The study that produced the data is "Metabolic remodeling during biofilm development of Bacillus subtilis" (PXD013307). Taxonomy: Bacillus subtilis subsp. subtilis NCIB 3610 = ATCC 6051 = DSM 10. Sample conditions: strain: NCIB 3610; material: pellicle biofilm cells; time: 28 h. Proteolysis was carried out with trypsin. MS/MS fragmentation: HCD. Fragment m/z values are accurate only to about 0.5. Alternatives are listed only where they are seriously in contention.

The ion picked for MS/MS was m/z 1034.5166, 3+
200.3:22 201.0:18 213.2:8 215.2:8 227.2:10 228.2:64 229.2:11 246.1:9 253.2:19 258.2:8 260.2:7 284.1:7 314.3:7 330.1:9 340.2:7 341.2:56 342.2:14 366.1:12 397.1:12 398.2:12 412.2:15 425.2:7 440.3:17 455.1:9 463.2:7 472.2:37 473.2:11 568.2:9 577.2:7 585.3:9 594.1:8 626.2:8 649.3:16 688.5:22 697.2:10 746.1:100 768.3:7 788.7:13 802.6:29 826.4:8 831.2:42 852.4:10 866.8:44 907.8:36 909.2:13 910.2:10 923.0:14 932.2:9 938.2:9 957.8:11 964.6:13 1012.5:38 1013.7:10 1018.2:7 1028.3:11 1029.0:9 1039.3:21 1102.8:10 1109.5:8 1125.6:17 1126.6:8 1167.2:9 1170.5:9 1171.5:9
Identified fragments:
215.2: y2-NH3
253.2: b2-NH3
341.2: b3
412.2: b4
626.2: b6
649.3: y6
688.5: b13(2+) or b20(3+)
746.1: b14(2+)
768.3: b8
802.6: b15(2+) or y23(3+)
831.2: b16(2+)
866.8: b17(2+)
923.0: b18(2+)
938.2: y9
957.8: b28(3+) or b19-H2O(2+)
1012.5: b10
1039.3: y10
1102.8: y21(2+)
1125.6: b11
1126.6: b11 M+1
1170.5: y11
Matches:
#1 IRAATIAAEDILHDIGAISMTSSDSQAMGR: near certain, 99%
Modifications: none
Elemental formula: C128H217N39O46S2
Precursor error: -0.1 ppm
Cleavages seen: 15 of 29
Protein's organism: Bacillus subtilis
Observed mass: 3100.528 Da
Order taken from the database: I1-A3, T5-I6, L12-D14, I15-G16, S22-D24, S25-R30